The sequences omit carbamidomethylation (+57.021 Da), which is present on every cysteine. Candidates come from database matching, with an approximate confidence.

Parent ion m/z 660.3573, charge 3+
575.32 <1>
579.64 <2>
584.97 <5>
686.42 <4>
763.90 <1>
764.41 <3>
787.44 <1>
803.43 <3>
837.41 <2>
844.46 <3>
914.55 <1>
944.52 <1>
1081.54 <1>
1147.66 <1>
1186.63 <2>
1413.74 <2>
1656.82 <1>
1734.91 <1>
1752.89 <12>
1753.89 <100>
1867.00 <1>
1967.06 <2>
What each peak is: 575.32 is y5 | 584.97 is y15^3 | 763.90 is y13^2 | 803.43 is y7 | 1734.91 is y15-H2O | 1752.89 is y15
What it could be:
- IIPELSWSHLEVLEASR [90%]
Modified residues: none
Molecular formula: C90H143N23O27
Precursor mass error: -1.2 ppm
Bonds covered: 4 of 16
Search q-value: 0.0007
Protein: Polyketide cyclase / dehydrase and lipid transport (SAMN05444388_102329, A0A1M5J055)
Protein positions: 304-320
Order not shown by the fragments: P3-E4, L5-L10, E11-V12, L13-R17

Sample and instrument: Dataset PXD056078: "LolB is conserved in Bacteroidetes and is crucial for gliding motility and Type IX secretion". The sample analysed here came from Flavobacterium johnsoniae. Digestion of the proteins employed trypsin. Source instrument: timsTOF Pro.